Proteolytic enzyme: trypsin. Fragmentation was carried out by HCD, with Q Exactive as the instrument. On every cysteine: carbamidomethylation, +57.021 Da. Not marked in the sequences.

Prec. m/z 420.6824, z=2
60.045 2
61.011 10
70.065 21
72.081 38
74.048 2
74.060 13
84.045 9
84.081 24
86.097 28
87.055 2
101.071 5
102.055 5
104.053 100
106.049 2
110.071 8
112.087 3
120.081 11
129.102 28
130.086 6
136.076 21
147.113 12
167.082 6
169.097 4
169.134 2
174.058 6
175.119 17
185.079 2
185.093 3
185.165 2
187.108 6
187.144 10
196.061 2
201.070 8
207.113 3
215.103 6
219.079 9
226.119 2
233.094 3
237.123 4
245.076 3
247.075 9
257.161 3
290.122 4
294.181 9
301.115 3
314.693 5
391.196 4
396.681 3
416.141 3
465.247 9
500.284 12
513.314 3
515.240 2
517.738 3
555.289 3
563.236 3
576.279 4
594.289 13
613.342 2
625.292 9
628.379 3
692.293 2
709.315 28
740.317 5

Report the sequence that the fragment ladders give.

With a charge of 2+, the precursor at m/z 420.6824 amounts to 839.350 Da as a neutral molecule.

y series, C-terminal end first, starting from the mass of water plus a proton (19.018):
y1 147.113: +128.095 = K
y2 294.181: +147.068 = F
y4 465.247: +171.066 = perhaps G + N (order unknown)
y5 594.289: +129.042 = E
y6 709.315: +115.026 = D
Gap from the last y ion to MH+: 131.04 = M

Putting the steps together: MDE{171.066}FK. This is not a full sequence.

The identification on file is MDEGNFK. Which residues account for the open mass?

171.066 = GN (calculated 171.064)
The whole peptide comes to 839.348 Da, against 839.350 measured.

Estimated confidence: confident, 99%
Ions assigned:
147.113,y1
294.181,y2
465.247,y4
594.289,y5
709.315,y6
247.075,b2
129.102,y1-H2O
130.086,y1-NH3
391.196,y3-NH3
576.279,y5-H2O
692.293,y6-NH3
219.079,a2
301.115,internal EGN
416.141,internal DEGN
84.045,imm(E-H2O)
84.081,imm(K-NH3)
87.055,imm(N)
102.055,imm(E)
104.053,imm(M)
120.081,imm(F)